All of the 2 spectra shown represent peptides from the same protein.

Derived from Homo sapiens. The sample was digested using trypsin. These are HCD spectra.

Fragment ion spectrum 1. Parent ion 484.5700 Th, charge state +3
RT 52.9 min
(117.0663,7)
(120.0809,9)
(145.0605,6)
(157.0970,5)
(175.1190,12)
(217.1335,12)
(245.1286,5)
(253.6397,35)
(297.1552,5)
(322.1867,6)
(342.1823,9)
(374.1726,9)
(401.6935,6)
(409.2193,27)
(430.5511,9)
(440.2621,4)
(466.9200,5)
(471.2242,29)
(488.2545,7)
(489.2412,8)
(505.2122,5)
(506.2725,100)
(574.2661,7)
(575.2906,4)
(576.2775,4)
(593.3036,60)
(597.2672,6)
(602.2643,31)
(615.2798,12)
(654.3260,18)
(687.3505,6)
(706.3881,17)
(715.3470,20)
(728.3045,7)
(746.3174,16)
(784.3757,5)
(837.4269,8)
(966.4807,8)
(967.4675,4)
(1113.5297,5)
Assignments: {"117.07": "a2+", "120.08": "imm. F", "145.06": "b2+", "175.12": "y1+", "245.13": "y4-NH3++", "253.64": "y4++", "297.16": "y5++", "322.19": "y2+", "342.18": "int PPF", "374.17": "int PFE", "409.22": "y3+", "471.22": "int PPFE", "489.24": "y4-NH3+", "505.21": "int PFEM", "506.27": "y4+", "575.29": "y5-H2O+", "576.28": "y5-NH3+", "593.30": "y5+", "597.27": "b6-H2O+", "602.26": "int PPFEM", "615.28": "b6+", "654.33": "y11++", "706.39": "y6+", "715.35": "int PPFEML", "728.30": "b7-H2O+", "746.32": "b7+", "837.43": "y7+", "1113.53": "y9+"}
Potential peptides:
1) GSPPFEMLSPSFR (almost certain, 99%)

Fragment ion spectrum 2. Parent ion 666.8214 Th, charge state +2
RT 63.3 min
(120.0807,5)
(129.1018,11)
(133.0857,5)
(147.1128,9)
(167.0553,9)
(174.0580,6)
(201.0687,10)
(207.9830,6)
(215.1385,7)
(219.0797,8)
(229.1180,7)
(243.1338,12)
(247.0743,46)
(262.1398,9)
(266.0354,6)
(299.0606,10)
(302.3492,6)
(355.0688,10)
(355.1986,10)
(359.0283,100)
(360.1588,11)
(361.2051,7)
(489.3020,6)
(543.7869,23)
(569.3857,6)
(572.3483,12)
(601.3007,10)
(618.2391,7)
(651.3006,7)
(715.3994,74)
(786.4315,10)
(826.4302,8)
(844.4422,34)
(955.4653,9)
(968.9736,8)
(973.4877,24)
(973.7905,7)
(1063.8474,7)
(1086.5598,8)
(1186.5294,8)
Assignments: {"129.10": "y1-H2O+", "147.11": "y1+", "215.14": "int LE-CO", "219.08": "a2+", "229.12": "int DL", "243.13": "int LE", "247.07": "b2+", "262.14": "y2+", "355.20": "int PEK", "360.16": "b3+", "361.21": "y3+", "489.30": "y4+", "543.79": "y9++", "601.30": "y10++", "618.24": "b5+", "715.40": "y6+", "826.43": "y7-H2O+", "844.44": "y7+", "955.47": "y8-H2O+", "973.49": "y8+", "1086.56": "y9+", "1186.53": "b10+"}
Potential peptides:
1) MDLEEPEKVDK (almost certain, 99%)

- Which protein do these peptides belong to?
  Retinoic acid receptor gamma (RARG, P13631).

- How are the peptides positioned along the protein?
  GSPPFEMLSPSFR (35-47), MDLEEPEKVDK (342-352).

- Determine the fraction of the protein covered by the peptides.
  Covered: 24 of 454 residues = 5%.